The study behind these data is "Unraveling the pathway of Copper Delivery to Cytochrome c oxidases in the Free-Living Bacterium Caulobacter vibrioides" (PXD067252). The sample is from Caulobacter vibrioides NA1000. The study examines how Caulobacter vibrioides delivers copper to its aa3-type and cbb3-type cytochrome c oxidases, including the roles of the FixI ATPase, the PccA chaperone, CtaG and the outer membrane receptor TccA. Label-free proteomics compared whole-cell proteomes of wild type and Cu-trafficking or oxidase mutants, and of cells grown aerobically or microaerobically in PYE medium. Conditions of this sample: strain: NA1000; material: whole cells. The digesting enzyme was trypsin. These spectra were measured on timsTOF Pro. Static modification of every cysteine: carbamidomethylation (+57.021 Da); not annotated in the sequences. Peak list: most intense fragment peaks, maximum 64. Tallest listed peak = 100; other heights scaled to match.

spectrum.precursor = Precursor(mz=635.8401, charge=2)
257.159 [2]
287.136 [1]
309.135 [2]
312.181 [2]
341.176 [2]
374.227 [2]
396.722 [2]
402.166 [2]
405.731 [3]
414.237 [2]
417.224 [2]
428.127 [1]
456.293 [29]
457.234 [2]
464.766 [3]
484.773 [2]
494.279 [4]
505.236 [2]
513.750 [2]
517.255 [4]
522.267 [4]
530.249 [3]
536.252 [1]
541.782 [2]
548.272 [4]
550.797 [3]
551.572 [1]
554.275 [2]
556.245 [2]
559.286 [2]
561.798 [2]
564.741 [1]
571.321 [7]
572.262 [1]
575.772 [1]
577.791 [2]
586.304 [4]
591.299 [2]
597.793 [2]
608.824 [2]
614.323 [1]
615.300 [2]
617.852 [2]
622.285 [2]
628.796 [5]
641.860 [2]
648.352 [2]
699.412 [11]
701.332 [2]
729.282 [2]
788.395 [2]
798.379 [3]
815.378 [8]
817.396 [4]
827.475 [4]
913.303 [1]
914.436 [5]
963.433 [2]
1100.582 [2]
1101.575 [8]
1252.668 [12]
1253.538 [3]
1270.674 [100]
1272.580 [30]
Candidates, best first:
#1 VADGTQKDPIAR, probability 0.99
Formula: C53H91N17O19
Error: -1.6 ppm
Explained intensity: 55%
Protein match: Proline iminopeptidase (CCNA_00357, A0A0H3C4C7)
Protein positions: 352-363
Observed mass: 1269.666 Da
Order taken from the database: D3-G4, P9-R12
Peak identities:
287.136: internal GTQ
405.731: y7-NH3 2+
414.237: y7 2+
456.293: y4
464.766: y8 2+
541.782: y10-H2O 2+
550.797: y10 2+
571.321: y5
572.262: b6
577.791: y11-NH3 2+
586.304: y11 2+
699.412: y6
815.378: b8
827.475: y7
1100.582: y10
1270.674: parent